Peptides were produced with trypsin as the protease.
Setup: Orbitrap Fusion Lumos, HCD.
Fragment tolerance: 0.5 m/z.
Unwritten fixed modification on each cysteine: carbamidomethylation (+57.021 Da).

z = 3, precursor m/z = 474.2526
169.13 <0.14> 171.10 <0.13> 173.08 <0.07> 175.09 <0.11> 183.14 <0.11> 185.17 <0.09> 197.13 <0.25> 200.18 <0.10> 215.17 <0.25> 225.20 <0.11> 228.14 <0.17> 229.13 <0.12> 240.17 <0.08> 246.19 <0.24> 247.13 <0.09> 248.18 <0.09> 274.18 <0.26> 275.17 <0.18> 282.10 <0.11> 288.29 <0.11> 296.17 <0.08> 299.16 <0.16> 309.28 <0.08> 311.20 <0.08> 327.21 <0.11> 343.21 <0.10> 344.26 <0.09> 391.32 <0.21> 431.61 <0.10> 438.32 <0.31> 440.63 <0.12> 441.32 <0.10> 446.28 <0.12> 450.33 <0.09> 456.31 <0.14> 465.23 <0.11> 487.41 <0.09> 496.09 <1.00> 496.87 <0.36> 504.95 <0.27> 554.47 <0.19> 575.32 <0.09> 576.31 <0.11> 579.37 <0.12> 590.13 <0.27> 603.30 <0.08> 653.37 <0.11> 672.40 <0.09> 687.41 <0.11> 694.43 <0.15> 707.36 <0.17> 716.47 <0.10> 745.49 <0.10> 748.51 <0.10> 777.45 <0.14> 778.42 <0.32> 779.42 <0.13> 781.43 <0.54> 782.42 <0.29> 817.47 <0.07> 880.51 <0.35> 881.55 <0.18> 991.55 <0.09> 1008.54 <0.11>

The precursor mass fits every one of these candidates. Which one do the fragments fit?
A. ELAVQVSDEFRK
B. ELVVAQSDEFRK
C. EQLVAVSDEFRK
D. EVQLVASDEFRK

ELAVQVSDEFRK, labeled A. In terms of matched b and y ions, the counts are 12 for A, 8 for B, 8 for C and 7 for D.

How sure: near certain, 99%
Annotation: 215.17 -> a(2), 225.20 -> b(2)-H2O, 296.17 -> b(3)-H2O, 391.32 -> y(6)²⁺, 440.63 -> y(7)²⁺, 450.33 -> y(3), 496.09 -> y(8)-H2O²⁺, 504.95 -> y(8)²⁺, 554.47 -> y(9)²⁺, 579.37 -> y(4), 590.13 -> y(10)²⁺, 694.43 -> y(5), 781.43 -> y(6), 782.42 -> y(6)+i, 880.51 -> y(7), 881.55 -> y(7)+i, 1008.54 -> y(8)